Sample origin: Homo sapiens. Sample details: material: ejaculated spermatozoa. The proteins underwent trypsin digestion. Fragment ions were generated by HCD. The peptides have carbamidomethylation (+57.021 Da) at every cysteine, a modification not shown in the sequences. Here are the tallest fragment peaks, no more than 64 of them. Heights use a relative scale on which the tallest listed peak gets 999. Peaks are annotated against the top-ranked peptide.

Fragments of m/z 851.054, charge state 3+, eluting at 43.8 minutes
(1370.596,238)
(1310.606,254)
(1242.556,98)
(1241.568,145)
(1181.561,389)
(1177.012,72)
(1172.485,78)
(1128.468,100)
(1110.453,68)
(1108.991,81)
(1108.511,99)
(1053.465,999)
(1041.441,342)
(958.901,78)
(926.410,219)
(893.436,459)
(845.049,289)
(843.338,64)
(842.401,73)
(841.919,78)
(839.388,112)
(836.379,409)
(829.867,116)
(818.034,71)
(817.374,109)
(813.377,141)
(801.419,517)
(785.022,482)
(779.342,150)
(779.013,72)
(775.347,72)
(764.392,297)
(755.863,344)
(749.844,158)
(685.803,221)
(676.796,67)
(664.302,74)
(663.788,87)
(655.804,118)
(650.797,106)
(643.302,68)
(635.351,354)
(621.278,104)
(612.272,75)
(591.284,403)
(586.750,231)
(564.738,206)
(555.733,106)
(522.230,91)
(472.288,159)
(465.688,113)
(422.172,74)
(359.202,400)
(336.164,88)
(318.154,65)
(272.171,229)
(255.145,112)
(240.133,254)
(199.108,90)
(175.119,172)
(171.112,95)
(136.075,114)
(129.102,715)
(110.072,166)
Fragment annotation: 175.119 is y1, 272.171 is y2, 359.202 is y3, 472.288 is y4, 635.351 is y5, 764.392 is y6, 893.436 is y7, 1053.465 is y8, 1181.561 is y9, 591.284 is y9 2+, 1310.606 is y10, 655.804 is y10 2+, 755.863 is y12 2+, 813.377 is y13 2+, 785.022 is y19 3+, 817.374 is y20 3+, 199.108 is b2, 336.164 is b3, 926.410 is b8, 1041.441 is b9, 1128.468 is b10, 564.738 is b10 2+, 621.278 is b11 2+, 1370.596 is b12, 685.803 is b12 2+, 749.844 is b13 2+, 829.867 is b14 2+, 958.901 is b16 2+, 255.145 is y2-NH3, 318.154 is b3-H2O, 1110.453 is b10-H2O, 555.733 is b10-H2O 2+, 612.272 is b11-H2O 2+, 676.796 is b12-H2O 2+, 171.112 is a2, 845.049 is parent-H2O 3+, 110.072 is imm H, 136.075 is imm Y
Candidate: TPHGRDFDDSLEKCEEYLSPR
ID confidence: 99%
Formula: C108H163N31O39S | Backbone bonds with an ion: 16 of 20 | Order not shown by the fragments: G4-D8